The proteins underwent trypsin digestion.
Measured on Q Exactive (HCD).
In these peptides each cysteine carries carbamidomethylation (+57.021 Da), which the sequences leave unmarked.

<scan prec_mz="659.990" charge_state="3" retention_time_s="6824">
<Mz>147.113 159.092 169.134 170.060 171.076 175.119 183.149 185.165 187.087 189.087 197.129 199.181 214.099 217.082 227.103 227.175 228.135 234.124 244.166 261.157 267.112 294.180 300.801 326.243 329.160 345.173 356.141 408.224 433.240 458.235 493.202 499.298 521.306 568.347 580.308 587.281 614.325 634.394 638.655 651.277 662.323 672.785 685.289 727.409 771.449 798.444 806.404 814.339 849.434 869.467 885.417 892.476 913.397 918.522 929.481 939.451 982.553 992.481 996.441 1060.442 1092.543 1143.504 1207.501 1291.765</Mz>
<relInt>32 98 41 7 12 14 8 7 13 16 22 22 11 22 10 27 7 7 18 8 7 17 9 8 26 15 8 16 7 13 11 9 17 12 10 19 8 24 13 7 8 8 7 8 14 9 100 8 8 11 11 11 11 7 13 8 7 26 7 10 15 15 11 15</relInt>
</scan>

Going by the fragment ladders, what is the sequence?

Precursor: m/z 659.990; charge: 3+; neutral mass: 1976.948 Da.

y ladder, starting at 19.018 for water plus a proton, read from the C-terminus:
y1 147.113: +128.095 = K
y2 294.180: +147.067 = F
y3 408.224: +114.044 = N
y4 521.306: +113.082 = L/I
y5 634.394: +113.088 = L/I
y6 771.449: +137.055 = H
y7 918.522: +147.073 = F
MH+ minus the last y ion: 1059.43 = a gap, left open

b series, reading in from the N-terminus, initial value a proton (1.007):
b2 217.082: +216.075 = a gap that may be D + T, or E + S (this step gives no order)
b ion 651.277: +434.195 = a gap, left open
b ion 814.339: +163.062 = Y
b ion 913.397: +99.058 = V
b ion 1060.442: +147.045 = M(+15.99)
b ion 1207.501: +147.059 = F

So far the sequence reads (216.075 Da)(434.195 Da)YVM[+15.9949]FHLLNFK, with masses in place of the unread parts. L = Leu or Ile.

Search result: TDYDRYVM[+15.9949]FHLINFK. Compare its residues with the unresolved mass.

TD accounts for the 216.075 gap (calc. 216.075).
YDR accounts for the 434.195 gap (calc. 434.191).
Calculated mass 1976.945 Da; observed 1976.948 Da.

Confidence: 99%
Interpreted peaks: 147.113 (y(1)), 189.087 (a(2)), 217.082 (b(2)), 261.157 (y(4)^2+), 294.180 (y(2)), 408.224 (y(3)), 521.306 (y(4)), 634.394 (y(5)), 638.655 (precursor-CH4SO^3+), 651.277 (b(5)), 672.785 (b(10)^2+), 771.449 (y(6)), 814.339 (b(6)), 913.397 (b(7)), 918.522 (y(7)), 996.441 (b(8)-CH4SO), 1060.442 (b(8)), 1143.504 (b(9)-CH4SO), 1207.501 (b(9))